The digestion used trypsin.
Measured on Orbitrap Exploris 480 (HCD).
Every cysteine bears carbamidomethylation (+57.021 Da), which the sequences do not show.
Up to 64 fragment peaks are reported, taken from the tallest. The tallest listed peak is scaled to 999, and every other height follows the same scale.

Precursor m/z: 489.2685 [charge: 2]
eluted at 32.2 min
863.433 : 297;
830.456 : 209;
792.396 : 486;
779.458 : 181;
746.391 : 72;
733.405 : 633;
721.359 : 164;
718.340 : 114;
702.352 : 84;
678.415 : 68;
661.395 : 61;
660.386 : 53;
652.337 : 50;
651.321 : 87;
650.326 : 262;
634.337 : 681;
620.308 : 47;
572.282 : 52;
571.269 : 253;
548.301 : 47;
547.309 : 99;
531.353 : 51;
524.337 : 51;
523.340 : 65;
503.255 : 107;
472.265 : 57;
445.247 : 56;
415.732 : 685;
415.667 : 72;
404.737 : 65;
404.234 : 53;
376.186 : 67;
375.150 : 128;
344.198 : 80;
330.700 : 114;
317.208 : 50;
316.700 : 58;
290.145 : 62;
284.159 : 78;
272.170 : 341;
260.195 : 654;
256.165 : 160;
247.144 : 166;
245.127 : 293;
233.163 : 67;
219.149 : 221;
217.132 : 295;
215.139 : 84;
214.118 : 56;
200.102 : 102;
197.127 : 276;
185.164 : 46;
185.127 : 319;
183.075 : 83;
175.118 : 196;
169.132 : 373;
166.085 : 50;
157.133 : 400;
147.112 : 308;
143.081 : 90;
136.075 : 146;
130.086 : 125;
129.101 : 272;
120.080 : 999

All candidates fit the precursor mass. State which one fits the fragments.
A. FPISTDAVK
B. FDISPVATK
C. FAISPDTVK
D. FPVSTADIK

Option D. The matched b and y ions number 6 for A, 4 for B, 3 for C and 10 for D.

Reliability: 99%
Interpreted peaks: 147.112 is y1+; 260.195 is y2+; 547.309 is y5+; 634.337 is y6+; 733.405 is y7+; 830.456 is y8+; 415.732 is y8++; 245.127 is b2+; 344.198 is b3+; 718.340 is b7+; 129.101 is y1-H2O+; 130.086 is y1-NH3+; 217.132 is a2+; 169.132 is PV-CO internal; 197.127 is PV internal; 284.159 is PVS internal; 375.150 is STAD internal; 571.269 is PVSTAD internal; 120.080 is immonium F